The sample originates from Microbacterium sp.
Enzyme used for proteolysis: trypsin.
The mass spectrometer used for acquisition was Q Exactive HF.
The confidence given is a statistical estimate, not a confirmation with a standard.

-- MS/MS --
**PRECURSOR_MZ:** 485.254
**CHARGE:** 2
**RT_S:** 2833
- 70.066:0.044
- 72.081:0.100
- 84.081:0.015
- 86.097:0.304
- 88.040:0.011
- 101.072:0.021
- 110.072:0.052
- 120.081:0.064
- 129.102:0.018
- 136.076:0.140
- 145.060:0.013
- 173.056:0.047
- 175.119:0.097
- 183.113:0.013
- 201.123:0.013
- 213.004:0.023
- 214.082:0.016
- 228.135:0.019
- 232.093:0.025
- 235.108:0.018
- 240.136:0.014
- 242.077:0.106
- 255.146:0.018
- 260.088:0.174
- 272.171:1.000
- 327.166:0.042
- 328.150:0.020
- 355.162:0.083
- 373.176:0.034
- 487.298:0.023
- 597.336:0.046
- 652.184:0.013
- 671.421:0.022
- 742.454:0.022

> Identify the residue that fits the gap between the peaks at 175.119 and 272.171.
The peaks are 97.052 apart, matching proline (P) with residue mass 97.053.

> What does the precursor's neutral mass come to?
The calculation (m/z − 1.00728) × 2 returns 968.493 Da.

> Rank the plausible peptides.
DGSLLPDPR [almost certain, 99%]

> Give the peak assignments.
70.066 imm P, 86.097 imm L/I, 88.040 a1, 145.060 a2, 173.056 b2, 175.119 y1, 183.113 SL-H2O internal, 201.123 SL internal, 232.093 a3, 242.077 b3-H2O, 255.146 y2-NH3, 260.088 b3, 272.171 y2, 355.162 b4-H2O, 373.176 b4, 597.336 y5